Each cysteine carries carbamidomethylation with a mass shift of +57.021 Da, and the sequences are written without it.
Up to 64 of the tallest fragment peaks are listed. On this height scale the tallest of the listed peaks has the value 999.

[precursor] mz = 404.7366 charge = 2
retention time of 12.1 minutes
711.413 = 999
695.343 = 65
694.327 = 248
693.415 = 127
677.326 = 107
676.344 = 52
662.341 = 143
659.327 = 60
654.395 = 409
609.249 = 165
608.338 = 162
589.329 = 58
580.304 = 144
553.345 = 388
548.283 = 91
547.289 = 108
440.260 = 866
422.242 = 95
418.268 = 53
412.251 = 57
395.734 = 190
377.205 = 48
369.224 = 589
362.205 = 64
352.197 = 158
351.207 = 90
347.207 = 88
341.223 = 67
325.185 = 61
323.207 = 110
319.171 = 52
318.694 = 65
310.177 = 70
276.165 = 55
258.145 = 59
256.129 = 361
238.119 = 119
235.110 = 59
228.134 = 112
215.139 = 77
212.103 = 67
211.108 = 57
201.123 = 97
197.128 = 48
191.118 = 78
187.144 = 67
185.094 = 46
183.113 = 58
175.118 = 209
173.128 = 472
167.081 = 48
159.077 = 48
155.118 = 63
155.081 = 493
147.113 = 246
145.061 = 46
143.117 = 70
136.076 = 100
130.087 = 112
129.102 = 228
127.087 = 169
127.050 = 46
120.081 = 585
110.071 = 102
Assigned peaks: y1 +R 175.118 | y3 +PP 369.224 | y4 +A 440.260 | y5 +L 553.345 | y6 +T 654.395 | y7 +G 711.413 | b2 +PG 155.081 | b3 +T 256.129 | y3-NH3 352.197 | y6-H2O++ 318.694 | y7-H2O++ 347.207 | b3-H2O 238.119 | b5-H2O 422.242 | a2 127.087 | a3 228.134 | p-H2O++ 395.734 | internal GT 159.077 | internal TL-CO 187.144 | internal TL-H2O 197.128 | internal TL 215.139
ID: PGTLAPPR [very strong, 99%]
Mods: none
Matched intensity: 53%
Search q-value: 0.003

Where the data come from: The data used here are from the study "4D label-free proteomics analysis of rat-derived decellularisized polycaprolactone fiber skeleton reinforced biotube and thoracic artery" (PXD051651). Sample source (organism): Rattus norvegicus. The study profiles the proteins in two decellularized rat-derived scaffolds to judge their capacity to induce vascular regeneration as vascular grafts. It compares a decellularized polycaprolactone fiber skeleton reinforced biotube with decellularized thoracic artery using label-free proteomics. Experimental condition: material: decellularized polycaprolactone fiber reinforced biotube. For digestion, trypsin was used. Measured on Orbitrap Fusion (HCD).